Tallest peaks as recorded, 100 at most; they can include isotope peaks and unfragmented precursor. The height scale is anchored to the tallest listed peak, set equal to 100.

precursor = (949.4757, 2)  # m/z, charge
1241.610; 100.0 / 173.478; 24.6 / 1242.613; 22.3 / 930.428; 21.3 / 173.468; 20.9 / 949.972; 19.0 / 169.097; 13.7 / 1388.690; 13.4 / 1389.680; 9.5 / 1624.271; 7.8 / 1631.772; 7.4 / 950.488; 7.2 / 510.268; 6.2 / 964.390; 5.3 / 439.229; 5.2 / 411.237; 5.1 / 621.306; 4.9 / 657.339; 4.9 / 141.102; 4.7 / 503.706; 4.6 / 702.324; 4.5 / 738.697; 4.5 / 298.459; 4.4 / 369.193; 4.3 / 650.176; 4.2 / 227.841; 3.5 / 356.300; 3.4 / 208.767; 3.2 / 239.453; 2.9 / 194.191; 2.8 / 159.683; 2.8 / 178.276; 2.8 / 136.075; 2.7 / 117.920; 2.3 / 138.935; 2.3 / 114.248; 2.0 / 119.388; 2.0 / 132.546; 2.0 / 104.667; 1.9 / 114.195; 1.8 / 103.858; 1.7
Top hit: APVGGGAFPTIVEREPWD
Certainty: strong, 90%
Mods: none
Monoisotopic mass: 1896.9370 Da
Mass error: -0.1 ppm
Explained intensity: 56%
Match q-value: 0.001
Source protein: Protein disulfide-isomerase A6 (PDIA6, Q15084)
Annotation: 141.10 -> a2, 169.10 -> b2, 411.24 -> a6, 439.23 -> b6, 510.27 -> b7, 621.31 -> y10²⁺, 657.34 -> b8, 702.32 -> y5, 930.43 -> y7, 1241.61 -> y10, 1242.61 -> y10 13C, 1388.69 -> y11

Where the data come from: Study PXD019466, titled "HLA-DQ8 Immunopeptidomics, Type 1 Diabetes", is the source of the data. The sample material stems from Homo sapiens. Peptides presented by HLA-DQ8 were immunopurified from one EBV-transformed B lymphoblastoid cell line to identify linear, spliced and modified peptides. The design is a single sample split into HPLC fractions, with no comparison between conditions. Sample details: material: B lymphoblastoid cells (EBV-transformed), HLA-DQ8 immunopurified peptides; extract: anti-HLA-DQ immunoaffinity, acid elution. No protease was used to prepare these peptides. Recorded on Orbitrap Fusion.